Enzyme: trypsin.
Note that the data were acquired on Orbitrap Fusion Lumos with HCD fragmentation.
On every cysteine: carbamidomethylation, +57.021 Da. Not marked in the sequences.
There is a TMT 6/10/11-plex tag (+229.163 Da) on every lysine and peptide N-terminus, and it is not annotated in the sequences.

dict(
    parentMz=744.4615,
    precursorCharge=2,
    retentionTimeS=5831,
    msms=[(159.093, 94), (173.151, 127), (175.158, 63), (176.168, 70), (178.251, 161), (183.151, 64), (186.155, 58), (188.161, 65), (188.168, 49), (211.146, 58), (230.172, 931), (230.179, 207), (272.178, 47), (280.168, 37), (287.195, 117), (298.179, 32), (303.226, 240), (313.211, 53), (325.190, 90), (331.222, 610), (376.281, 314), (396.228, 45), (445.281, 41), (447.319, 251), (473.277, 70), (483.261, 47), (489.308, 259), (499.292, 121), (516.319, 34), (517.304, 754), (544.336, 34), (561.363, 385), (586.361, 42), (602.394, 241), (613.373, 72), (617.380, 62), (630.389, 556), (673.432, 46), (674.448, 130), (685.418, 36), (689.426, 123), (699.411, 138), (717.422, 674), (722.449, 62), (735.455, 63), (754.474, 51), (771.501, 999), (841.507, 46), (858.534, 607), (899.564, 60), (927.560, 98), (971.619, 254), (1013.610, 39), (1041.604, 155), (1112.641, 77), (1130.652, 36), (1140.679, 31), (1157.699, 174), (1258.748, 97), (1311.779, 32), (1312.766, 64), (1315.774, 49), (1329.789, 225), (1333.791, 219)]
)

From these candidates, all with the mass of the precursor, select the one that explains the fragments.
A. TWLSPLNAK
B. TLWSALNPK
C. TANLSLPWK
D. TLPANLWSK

Candidate A: TWLSPLNAK.

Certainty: confident
Explained peaks: 376.281 y1 | 447.319 y2 | 561.363 y3 | 674.448 y4 | 771.501 y5 | 858.534 y6 | 971.619 y7 | 1157.699 y8 | 331.222 b1 | 517.304 b2 | 630.389 b3 | 717.422 b4 | 927.560 b6 | 1041.604 b7 | 1112.641 b8 | 544.336 y3-NH3 | 754.474 y5-NH3 | 841.507 y6-NH3 | 1140.679 y8-NH3 | 499.292 b2-H2O | 699.411 b4-H2O | 303.226 a1 | 489.308 a2 | 602.394 a3 | 689.426 a4 | 899.564 a6 | 1013.610 a7 | 735.455 precursor-H2O^2+ | 183.151 PL-CO internal | 211.146 PL internal | 280.168 LSP-H2O internal | 298.179 LSP internal | 325.190 PLN internal | 396.228 PLNA internal | 159.093 Imm-W | 230.172 tag ion